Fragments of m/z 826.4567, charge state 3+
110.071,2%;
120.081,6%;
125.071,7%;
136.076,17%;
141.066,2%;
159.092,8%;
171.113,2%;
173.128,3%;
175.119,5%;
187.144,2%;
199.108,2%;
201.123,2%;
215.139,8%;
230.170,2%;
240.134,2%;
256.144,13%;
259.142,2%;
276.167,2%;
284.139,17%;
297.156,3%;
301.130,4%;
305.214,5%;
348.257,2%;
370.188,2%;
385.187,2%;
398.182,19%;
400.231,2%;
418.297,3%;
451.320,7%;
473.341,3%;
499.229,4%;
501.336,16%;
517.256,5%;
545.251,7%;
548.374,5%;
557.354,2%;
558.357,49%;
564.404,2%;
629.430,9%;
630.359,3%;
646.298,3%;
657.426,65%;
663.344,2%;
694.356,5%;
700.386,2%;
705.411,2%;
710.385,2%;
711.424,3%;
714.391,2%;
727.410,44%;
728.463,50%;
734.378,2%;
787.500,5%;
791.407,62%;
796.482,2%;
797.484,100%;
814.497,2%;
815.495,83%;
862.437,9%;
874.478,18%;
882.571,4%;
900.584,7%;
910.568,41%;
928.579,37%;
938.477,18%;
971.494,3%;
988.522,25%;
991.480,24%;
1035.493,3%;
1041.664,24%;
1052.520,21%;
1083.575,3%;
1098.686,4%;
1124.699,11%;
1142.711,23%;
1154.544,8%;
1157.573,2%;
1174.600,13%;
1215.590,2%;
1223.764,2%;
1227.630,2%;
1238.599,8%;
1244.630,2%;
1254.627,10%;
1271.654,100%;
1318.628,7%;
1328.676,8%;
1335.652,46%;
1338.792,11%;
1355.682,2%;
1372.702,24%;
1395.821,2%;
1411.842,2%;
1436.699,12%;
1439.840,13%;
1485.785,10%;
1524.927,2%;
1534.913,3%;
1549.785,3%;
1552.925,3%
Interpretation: [TMTpro]-PVGVASIITPWNFPSAM[Oxidation]ITR [0.99]
Calculated monoisotopic mass: 2476.3473 Da | Matched intensity: 83% | Bonds covered: 15 of 19 | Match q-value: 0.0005 | Protein match: Succinate-semialdehyde dehydrogenase, mitochondrial (Aldh5a1, P51650) | Position in protein: 182-201 | Measured neutral mass: 2476.348 Da | Specificity: one end was not made by the enzyme | Order not shown by the fragments: P1-V2, S15-I18
Peak identities:
175.119	y1 +R
276.167	y2 +T
694.356	y6
791.407	y7 +P
938.477	y8 +F
1052.520	y9 +N
1238.599	y10 +W
1335.652	y11 +P
1436.699	y12 +T
1549.785	y13 +I
501.336	b2 +[TMTpro]-PV
558.357	b3 +G
657.426	b4 +V
728.463	b5 +A
815.495	b6 +S
928.579	b7 +I
1041.664	b8 +I
1142.711	b9 +T
259.142	y2-NH3
630.359	y6-CH4SO
727.410	y7-CH4SO
874.478	y8-CH4SO
988.522	y9-CH4SO
1035.493	y9-NH3
1174.600	y10-CH4SO
1271.654	y11-CH4SO
1318.628	y11-NH3
1372.702	y12-CH4SO
1485.785	y13-CH4SO
797.484	b6-H2O
910.568	b7-H2O
1124.699	b9-H2O
473.341	a2
629.430	a4
787.500	a6
900.584	a7
171.113	int VA
173.128	int SI-CO
187.144	int IT-CO
199.108	int TP
201.123	int SI
215.139	int IT
256.144	int PW-CO
284.139	int PW
301.130	int WN
385.187	int TPW
398.182	int PWN
499.229	int TPWN
545.251	int PWNF
120.081	imm F
159.092	imm W
305.214	cleaved tag

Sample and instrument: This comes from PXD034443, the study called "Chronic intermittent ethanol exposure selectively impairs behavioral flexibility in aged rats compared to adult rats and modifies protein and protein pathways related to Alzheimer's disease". The sample was obtained from Rattus norvegicus. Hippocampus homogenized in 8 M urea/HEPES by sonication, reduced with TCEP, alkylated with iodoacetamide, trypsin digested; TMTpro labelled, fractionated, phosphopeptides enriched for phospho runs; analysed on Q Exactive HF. Sample details: material: hippocampus; time: aged (70 weeks old at start); tmt mix: ethanol gavage and water gavage rats; fraction: 1. The enzyme used for digestion was trypsin. Which instrument? Q Exactive HF.